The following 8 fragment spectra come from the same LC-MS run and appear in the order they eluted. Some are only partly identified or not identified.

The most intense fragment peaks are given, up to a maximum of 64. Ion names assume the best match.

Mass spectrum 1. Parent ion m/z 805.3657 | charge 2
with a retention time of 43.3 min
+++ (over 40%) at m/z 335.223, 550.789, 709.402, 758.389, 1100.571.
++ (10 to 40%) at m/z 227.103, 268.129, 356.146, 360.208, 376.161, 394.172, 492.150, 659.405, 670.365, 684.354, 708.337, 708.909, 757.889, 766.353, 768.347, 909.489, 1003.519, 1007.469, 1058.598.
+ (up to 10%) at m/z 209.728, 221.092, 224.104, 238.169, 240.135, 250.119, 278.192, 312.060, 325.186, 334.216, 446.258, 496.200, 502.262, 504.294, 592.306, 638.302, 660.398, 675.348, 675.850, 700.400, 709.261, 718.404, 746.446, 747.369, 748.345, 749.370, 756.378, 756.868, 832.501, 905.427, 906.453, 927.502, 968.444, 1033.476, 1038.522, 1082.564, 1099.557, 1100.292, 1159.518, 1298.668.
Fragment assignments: 238.169 [y2 +SK[+4.0251]] | 335.223 [y3 +P] | 659.405 [y6 +PVQ] | 1003.519 [y9 +PC[+57.0215]S] | 502.262 [y9^2] | 1100.571 [y10 +P] | 550.789 [y10^2] | 1298.668 [y12 +PT] | 312.060 [b3 +GSS[+79.9663]] | 446.258 [y4-17] | 1082.564 [y10-18] | 592.306 [y11-18^2] | 684.354 [y13-98^2] | 768.347 [y14-17^2] | 492.150 [b5-18] | 756.378 [precursor-98^2] | 325.186 [internal-PVQ]
Top hit: GSS[+79.9663]PTPPC[+57.0215]SPVQPSK[+4.0251]
Certainty: high
Chemical formula: C64H101[2H]4N18O26PS
Species: Homo sapiens

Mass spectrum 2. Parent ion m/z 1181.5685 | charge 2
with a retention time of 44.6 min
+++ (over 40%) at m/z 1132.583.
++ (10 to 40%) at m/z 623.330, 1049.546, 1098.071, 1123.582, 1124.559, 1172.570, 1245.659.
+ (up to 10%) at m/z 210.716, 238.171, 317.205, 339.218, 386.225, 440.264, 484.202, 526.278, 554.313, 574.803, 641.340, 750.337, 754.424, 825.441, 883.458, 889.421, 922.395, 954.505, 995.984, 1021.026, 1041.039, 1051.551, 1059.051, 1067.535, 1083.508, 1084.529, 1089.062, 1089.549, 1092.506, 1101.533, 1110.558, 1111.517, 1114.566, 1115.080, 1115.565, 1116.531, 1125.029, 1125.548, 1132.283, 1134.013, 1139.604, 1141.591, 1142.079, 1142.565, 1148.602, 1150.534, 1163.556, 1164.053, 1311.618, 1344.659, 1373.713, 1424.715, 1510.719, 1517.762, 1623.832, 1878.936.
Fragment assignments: 238.171 [y2 +SK[+4.0251]] | 339.218 [y3 +T] | 440.264 [y4 +T] | 554.313 [y5 +N] | 641.340 [y6 +S] | 754.424 [y7 +L] | 1311.618 [y12] | 1424.715 [y13 +L] | 1878.936 [y18] | 1021.026 [y19^2 +R[+6.0201]] | 1049.546 [y20^2 +G] | 1098.071 [y21^2 +P] | 484.202 [b4] | 623.330 [y6-18] | 1041.039 [y20-17^2] | 1089.062 [y21-18^2] | 1089.549 [y21-17^2] | 386.225 [b4-98] | 1139.604 [b12-98] | 1510.719 [b15-98] | 1623.832 [b16-98] | 1132.583 [precursor-98^2] | 1172.570 [precursor-18^2] | 317.205 [internal-PGR[+6.0201]]
Top hit: S[+79.9663]PGR[+6.0201]PTQGALGEQQDLSNTTSK[+4.0251]
Certainty: very high
Chemical formula: C86[13C]6H151[2H]4N30O40P
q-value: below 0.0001
Species: Homo sapiens

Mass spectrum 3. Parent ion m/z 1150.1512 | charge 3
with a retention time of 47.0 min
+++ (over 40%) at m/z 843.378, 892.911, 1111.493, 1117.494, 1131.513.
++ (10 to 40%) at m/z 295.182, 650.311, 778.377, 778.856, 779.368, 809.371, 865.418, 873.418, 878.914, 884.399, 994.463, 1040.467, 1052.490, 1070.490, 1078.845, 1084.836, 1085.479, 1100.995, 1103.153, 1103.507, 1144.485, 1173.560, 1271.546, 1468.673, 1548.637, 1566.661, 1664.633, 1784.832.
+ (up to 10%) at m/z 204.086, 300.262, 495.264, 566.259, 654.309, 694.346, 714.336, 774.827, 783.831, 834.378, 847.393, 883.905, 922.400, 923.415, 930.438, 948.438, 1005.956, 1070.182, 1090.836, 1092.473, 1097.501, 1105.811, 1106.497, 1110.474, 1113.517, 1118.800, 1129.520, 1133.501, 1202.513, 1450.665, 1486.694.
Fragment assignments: 295.182 [y2 +NR[+6.0201]] | 495.264 [y4 +AE] | 778.377 [y7 +GPE] | 865.418 [y8 +S] | 1271.546 [y11 +PQT[+79.9663]] | 1664.633 [y14 +PES[+79.9663]] | 694.346 [b6] | 809.371 [b7 +D] | 994.463 [b9 +GQ] | 1131.513 [b10 +H] | 566.259 [b10^2] | 650.311 [b12^2 +PA] | 714.336 [b13^2 +Q] | 778.856 [b14^2 +E] | 843.378 [b15^2 +E] | 1784.832 [b16 +V] | 892.911 [b16^2] | 1005.956 [b18^2 +PE] | 847.393 [y8-18] | 948.438 [y9-98] | 1173.560 [y11-98] | 1566.661 [y14-98] | 783.831 [y14-98^2] | 1110.474 [y20-98^2] | 1113.517 [b10-18] | 834.378 [b15-18^2] | 883.905 [b16-18^2] | 884.399 [b16-17^2] | 1040.467 [b19-98^2] | 1117.494 [precursor-98^3] | 1144.485 [precursor-17^3] | 654.309 [internal-PAQEEV]
Top hit: R[+6.0201]SSEEVDGQHPAQEEVPES[+79.9663]PQT[+79.9663]SGPEAENR[+6.0201]
Certainty: moderate
Other candidates: R[+6.0201]SSEEVDGQHPAQEEVPES[+79.9663]PQTS[+79.9663]GPEAENR[+6.0201] - very low
The site of the modification is ambiguous.
Species: Homo sapiens

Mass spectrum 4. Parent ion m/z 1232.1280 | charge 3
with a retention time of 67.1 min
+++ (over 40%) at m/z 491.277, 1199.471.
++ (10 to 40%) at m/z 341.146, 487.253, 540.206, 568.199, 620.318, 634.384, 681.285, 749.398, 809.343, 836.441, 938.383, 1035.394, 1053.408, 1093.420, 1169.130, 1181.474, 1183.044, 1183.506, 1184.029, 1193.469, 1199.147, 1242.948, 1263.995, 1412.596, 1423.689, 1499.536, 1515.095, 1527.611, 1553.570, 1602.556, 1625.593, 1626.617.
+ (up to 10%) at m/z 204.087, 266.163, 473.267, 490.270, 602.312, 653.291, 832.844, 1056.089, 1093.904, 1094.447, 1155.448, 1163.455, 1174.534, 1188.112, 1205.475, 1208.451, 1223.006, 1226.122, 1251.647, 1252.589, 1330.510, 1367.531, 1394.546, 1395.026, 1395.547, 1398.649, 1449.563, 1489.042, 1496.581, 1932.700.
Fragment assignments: 266.163 [y2 +DK[+4.0251]] | 491.277 [y5 +PGA] | 620.318 [y6 +E] | 1155.448 [y29^3] | 568.199 [b5] | 681.285 [b6 +L] | 341.146 [b6^2] | 809.343 [b7 +Q] | 938.383 [b8 +E] | 1053.408 [b9 +D] | 1181.474 [b10 +Q] | 1367.531 [b12 +GE] | 1496.581 [b13 +E] | 1932.700 [b16 +EC[+57.0215]F] | 1035.394 [b17^2 +H] | 1602.556 [b26^2] | 473.267 [y5-18] | 602.312 [y6-18] | 1412.596 [y13-98] | 1527.611 [y14-98] | 832.844 [y15-98^2] | 1208.451 [y21-98^2] | 1394.546 [y24-98^2] | 1515.095 [y26-98^2] | 1163.455 [b10-18] | 1242.948 [b21-98^2] | 1489.042 [b25-98^2] | 1553.570 [b26-98^2] | 540.206 [a5] | 653.291 [a6] | 1199.471 [precursor-98^3] | 1226.122 [precursor-18^3]
Top hit: DDEAHLQEDQGEEEC[+57.0215]FHDC[+57.0215]S[+79.9663]ASFEEEPGADK[+4.0251]
Certainty: moderate
Other candidates: DDEAHLQEDQGEEEC[+57.0215]FHDC[+57.0215]SAS[+79.9663]FEEEPGADK[+4.0251] - very low
The site of the modification is ambiguous.
Species: Homo sapiens

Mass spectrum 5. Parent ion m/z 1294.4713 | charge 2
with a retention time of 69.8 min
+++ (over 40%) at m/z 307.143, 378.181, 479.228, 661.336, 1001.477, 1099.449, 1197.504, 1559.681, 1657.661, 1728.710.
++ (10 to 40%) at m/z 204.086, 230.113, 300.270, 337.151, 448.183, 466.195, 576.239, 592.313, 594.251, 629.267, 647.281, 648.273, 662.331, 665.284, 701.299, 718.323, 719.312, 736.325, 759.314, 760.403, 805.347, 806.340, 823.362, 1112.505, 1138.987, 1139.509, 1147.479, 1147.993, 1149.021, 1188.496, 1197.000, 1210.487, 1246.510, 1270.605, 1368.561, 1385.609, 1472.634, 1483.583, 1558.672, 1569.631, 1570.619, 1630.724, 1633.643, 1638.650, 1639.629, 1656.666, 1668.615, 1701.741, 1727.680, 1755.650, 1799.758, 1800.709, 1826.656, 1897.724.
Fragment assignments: 307.143 [y2 +C[+57.0215]K] | 378.181 [y3 +A] | 479.228 [y4 +T] | 592.313 [y5 +L] | 759.314 [y6 +S[+79.9663]] | 466.195 [b5] | 594.251 [b6 +Q] | 665.284 [b7 +A] | 736.325 [b8 +A] | 823.362 [b9 +S] | 661.336 [y6-98] | 760.403 [y7-98] | 1099.449 [y10-98] | 448.183 [b5-18] | 576.239 [b6-18] | 647.281 [b7-18] | 718.323 [b8-18] | 805.347 [b9-18] | 806.340 [b9-17] | 230.113 [internal-TQ]
Top hit: GGSYTQAASSDS[+79.9663]AQGS[+79.9663]DVS[+79.9663]LTAC[+57.0215]K
Certainty: low
Other candidates: GGSYTQAASS[+79.9663]DSAQGS[+79.9663]DVS[+79.9663]LTAC[+57.0215]K - very low; GGSYTQAASS[+79.9663]DS[+79.9663]AQGSDVS[+79.9663]LTAC[+57.0215]K - very low; GGSYTQAAS[+79.9663]SDSAQGS[+79.9663]DVS[+79.9663]LTAC[+57.0215]K - very low
The site of the modification is ambiguous.
Species: Homo sapiens

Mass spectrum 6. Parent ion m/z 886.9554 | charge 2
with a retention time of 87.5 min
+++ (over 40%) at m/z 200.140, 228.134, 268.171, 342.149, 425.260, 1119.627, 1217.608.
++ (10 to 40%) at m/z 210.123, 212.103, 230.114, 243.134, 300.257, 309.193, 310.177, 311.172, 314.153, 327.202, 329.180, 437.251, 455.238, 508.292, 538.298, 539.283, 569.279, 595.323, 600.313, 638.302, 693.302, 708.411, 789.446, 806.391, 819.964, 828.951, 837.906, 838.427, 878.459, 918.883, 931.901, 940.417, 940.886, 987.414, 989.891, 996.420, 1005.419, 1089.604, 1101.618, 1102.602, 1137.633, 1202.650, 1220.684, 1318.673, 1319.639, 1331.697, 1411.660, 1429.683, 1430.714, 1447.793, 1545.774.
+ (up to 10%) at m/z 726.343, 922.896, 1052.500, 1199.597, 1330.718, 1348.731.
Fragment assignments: 425.260 [y3 +PFR[+6.0201]] | 693.302 [y5 +ST[+79.9663]] | 806.391 [y6 +L] | 1217.608 [y10] | 1545.774 [y13 +VQT] | 228.134 [b2 +QV] | 327.202 [b3 +V] | 508.292 [y4-98] | 595.323 [y5-98] | 708.411 [y6-98] | 1119.627 [y10-98] | 1199.597 [y10-18] | 1220.684 [y11-98] | 1348.731 [y12-98] | 1429.683 [y12-17] | 1447.793 [y13-98] | 210.123 [b2-18] | 309.193 [b3-18] | 310.177 [b3-17] | 437.251 [b4-18] | 538.298 [b5-18] | 539.283 [b5-17] | 200.140 [a2] | 212.103 [internal-PN] | 230.114 [internal-QT] | 311.172 [internal-VQT-18] | 329.180 [internal-VQT]
Top hit: QVVQTPNTVLST[+79.9663]PFR[+6.0201]
Certainty: high
Other candidates: QVVQTPNTVLS[+79.9663]TPFR[+6.0201] - very low
The site of the modification is ambiguous.
Chemical formula: C69[13C]6H124N21O26P
Species: Homo sapiens

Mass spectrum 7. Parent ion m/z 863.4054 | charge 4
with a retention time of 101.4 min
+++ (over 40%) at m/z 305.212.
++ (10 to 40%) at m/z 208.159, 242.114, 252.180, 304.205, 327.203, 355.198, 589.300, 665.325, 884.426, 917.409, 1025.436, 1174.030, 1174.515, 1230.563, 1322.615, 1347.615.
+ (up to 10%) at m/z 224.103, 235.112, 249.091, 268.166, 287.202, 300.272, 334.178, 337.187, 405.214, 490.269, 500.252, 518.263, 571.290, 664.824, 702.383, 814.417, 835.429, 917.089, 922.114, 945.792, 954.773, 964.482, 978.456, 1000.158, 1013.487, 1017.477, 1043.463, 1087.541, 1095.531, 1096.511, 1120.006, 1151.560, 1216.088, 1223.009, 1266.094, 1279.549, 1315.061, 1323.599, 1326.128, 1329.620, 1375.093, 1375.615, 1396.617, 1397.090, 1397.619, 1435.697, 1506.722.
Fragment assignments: 208.159 [y2 +GK[+4.0251]] | 305.212 [y3 +P] | 964.482 [y9] | 1095.531 [y10 +M] | 665.325 [y12^2 +PH] | 917.089 [y23^3] | 954.773 [y24^3 +I] | 978.456 [y25^3 +A] | 242.114 [b3 +SPG] | 355.198 [b4 +L] | 518.263 [b5 +Y] | 589.300 [b6 +A] | 702.383 [b7 +I] | 287.202 [y3-18] | 1151.560 [y20-98^2] | 1216.088 [y21-98^2] | 1326.128 [y23-98^2] | 224.103 [b3-18] | 337.187 [b4-18] | 500.252 [b5-18] | 571.290 [b6-18] | 327.203 [a4] | 490.269 [a5] | 268.166 [internal-PGL] | 334.178 [internal-GLY] | 405.214 [internal-GLYA]
Top hit: SPGLYAIGYEEC[+57.0215]IER[+6.0201]PLS[+79.9663]PHMEQSSLDPGK[+4.0251]
Certainty: high
Chemical formula: C140[13C]6H223[2H]4N38O52PS2
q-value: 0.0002
Species: Homo sapiens

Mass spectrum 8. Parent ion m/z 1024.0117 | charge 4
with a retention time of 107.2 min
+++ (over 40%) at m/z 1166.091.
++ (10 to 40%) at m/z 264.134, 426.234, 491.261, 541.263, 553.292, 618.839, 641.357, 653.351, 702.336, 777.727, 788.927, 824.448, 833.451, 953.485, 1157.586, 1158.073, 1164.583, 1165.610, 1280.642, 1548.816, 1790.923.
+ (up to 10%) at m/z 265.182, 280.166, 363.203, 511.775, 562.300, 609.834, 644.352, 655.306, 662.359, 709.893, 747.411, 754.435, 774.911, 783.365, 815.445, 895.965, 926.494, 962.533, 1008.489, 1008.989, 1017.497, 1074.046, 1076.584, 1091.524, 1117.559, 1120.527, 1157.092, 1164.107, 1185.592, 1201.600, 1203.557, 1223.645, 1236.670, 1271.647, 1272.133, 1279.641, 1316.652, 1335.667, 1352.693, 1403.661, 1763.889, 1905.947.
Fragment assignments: 265.182 [y2 +NK[+4.0251]] | 641.357 [y5 +NYV] | 754.435 [y6 +I] | 962.533 [y8 +HA] | 1076.584 [y9 +N] | 1223.645 [y10 +F] | 1352.693 [y11 +E] | 1548.816 [y13 +PV] | 774.911 [y13^2] | 1790.923 [y15 +NQ] | 895.965 [y15^2] | 1165.610 [y20^2] | 1120.527 [b10] | 1763.889 [b17] | 1335.667 [y11-17] | 1008.489 [y17-17^2] | 1157.092 [y20-17^2] | 1271.647 [y23-17^2] | 264.134 [b3-98] | 363.203 [b4-98] | 491.261 [b5-98] | 511.775 [b10-98^2] | 1203.557 [b11-18] | 562.300 [b11-98^2] | 1236.670 [b12-98] | 1316.652 [b12-18] | 618.839 [b12-98^2] | 1403.661 [b13-18] | 662.359 [b13-98^2] | 702.336 [b13-18^2] | 747.411 [b15-98^2] | 833.451 [b17-98^2] | 1905.947 [b35-18^2] | 426.234 [internal-PSLQ] | 1008.989 [y17-17^2 iso1] | 1157.586 [y20-17^2 iso1]
Top hit: S[+79.9663]PPVQPHTPVTISLGTAPSLQNNQPVEFNHAINYVNK[+4.0251]
Certainty: moderate
Other candidates: SPPVQPHT[+79.9663]PVTISLGTAPSLQNNQPVEFNHAINYVNK[+4.0251] - very low
The site of the modification is ambiguous.
Species: Homo sapiens

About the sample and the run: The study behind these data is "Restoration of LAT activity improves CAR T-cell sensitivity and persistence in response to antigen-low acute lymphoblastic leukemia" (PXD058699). Material from Homo sapiens was analysed. Conditions of this sample: strain: Jurkat (CD22BBz CAR clone) co-incubated with NALM6; material: cells; time: 15 min co-incubation; extract: phosphopeptides (TiO2 and Fe-NTA enrichment); fraction: high pH fraction 5. Enzyme: trypsin. Instrument: Q Exactive HF-X; fragmentation: HCD.